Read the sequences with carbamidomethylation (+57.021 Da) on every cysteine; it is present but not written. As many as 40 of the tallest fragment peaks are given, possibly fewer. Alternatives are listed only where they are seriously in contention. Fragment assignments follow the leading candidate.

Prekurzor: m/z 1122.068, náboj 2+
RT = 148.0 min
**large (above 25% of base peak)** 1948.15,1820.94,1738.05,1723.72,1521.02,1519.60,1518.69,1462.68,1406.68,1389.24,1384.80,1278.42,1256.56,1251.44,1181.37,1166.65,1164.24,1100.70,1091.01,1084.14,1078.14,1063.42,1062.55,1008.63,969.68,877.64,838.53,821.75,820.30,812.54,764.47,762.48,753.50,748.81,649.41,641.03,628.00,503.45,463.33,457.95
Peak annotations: y5 at 649.41 | y6 +D at 764.47 | y7 +I at 877.64 | y9 +DA at 1063.42 | y13 at 1518.69 | y18 at 1948.15 | b9 at 838.53 | b6-H2O at 463.33 | b9-H2O at 820.30 | b17-H2O at 1723.72
Call: TPPGAGDEIQLTDAIDM[Oxidation]LIEK
Probability correct: 0.90
Modifications: oxidation on M17; Chemical formula: C96H159N23O36S; Share of listed intensity explained: 26%; Cleavages seen: 7 of 20; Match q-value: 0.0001; Protein: UTP--glucose-1-phosphate uridylyltransferase (galU, P0AEP5); Position in protein: 231-251; Taxon: Escherichia coli; Measured neutral mass: 2242.121 Da

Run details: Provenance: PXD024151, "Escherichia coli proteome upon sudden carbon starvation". The sample material stems from Escherichia coli. Sample conditions: material: cells. Proteins were subjected to digestion with trypsin. Peptides were fragmented with CID and the spectra were recorded on LTQ Orbitrap Elite. Expect fragment mass errors of up to 0.5 m/z.